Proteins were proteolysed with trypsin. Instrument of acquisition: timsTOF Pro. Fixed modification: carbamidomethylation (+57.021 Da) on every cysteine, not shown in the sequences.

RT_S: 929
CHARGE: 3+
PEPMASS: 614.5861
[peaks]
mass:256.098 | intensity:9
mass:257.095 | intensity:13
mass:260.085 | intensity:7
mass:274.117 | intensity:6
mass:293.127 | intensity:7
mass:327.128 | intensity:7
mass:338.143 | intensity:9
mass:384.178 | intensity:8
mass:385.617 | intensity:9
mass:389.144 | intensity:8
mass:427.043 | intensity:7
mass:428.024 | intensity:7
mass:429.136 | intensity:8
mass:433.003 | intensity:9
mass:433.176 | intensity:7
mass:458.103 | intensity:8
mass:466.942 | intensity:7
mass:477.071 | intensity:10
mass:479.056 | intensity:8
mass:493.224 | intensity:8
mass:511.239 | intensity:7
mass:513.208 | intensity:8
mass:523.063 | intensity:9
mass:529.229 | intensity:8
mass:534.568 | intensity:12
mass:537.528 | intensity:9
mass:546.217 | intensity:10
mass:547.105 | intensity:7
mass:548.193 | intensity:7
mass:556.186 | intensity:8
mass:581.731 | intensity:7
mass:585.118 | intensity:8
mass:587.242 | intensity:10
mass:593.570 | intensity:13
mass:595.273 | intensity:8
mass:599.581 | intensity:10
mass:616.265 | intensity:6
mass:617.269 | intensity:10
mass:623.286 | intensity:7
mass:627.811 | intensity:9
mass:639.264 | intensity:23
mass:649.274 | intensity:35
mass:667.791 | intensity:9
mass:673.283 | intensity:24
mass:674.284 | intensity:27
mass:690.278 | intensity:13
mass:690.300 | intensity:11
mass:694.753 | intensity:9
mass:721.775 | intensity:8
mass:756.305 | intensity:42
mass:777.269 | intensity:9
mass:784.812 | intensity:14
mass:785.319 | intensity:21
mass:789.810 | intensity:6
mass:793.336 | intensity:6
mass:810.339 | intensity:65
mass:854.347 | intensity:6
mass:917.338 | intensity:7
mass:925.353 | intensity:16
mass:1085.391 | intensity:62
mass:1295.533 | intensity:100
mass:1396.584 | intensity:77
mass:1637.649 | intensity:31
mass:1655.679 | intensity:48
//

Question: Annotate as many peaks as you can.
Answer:
529.229	y4
616.265	y5 +S
673.283	y6 +G
810.339	y7 +H
925.353	y8 +D
1085.391	y9 +C
1295.533	y11 +PI
1396.584	y12 +T
756.305	y13 2+ +D
784.812	y14 2+ +G
1655.679	y15 +S
274.117	b2 +WS
639.264	y11-H2O 2+
690.278	y12-NH3 2+
1637.649	y15-H2O
260.085	internal SGD
389.144	internal ICD
785.319	y14 2+ isotope

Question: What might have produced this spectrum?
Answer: WSGDTPICDHGSGHCR
Probability: 99%

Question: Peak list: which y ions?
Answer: y4, y5, y6, y7, y8, y9, y11, y12, y13, y14 and y15.

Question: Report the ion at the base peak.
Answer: What appears at m/z 1295.533 is y11, namely the last 11 residues (PICDHGSGHCR), charge 1+.